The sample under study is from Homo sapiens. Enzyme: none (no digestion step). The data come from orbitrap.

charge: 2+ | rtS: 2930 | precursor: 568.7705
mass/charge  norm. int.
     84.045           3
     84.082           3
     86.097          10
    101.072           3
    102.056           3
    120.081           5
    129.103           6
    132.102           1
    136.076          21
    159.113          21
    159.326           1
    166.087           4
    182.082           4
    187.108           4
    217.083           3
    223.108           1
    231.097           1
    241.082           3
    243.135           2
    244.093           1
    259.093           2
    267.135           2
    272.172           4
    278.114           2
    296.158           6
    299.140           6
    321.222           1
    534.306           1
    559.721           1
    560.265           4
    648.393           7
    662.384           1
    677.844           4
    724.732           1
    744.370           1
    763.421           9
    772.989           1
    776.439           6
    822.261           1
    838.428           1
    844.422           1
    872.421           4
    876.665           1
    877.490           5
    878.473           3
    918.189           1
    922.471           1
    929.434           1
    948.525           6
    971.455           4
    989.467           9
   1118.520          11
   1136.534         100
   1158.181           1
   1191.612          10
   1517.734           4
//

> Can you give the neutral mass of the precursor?
1135.526 Da, found by subtracting 1.00728 from the m/z and multiplying the difference by 2.

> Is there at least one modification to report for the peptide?
None to report.

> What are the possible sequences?
EEDDRRLGF
Posterior probability: 98%

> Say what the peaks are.
166.087 y1, 223.108 y2, 648.393 y5, 763.421 y6, 259.093 b2, 971.455 b8, 241.082 b2-18, 102.056 a1, 231.097 a2, 1136.534 precursor, 84.045 imm(E-18), 86.097 imm(L/I), 120.081 imm(F)

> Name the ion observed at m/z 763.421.
The peak at m/z 763.421 comes from y6, that is, the last 6 residues (DRRLGF), charge 1+.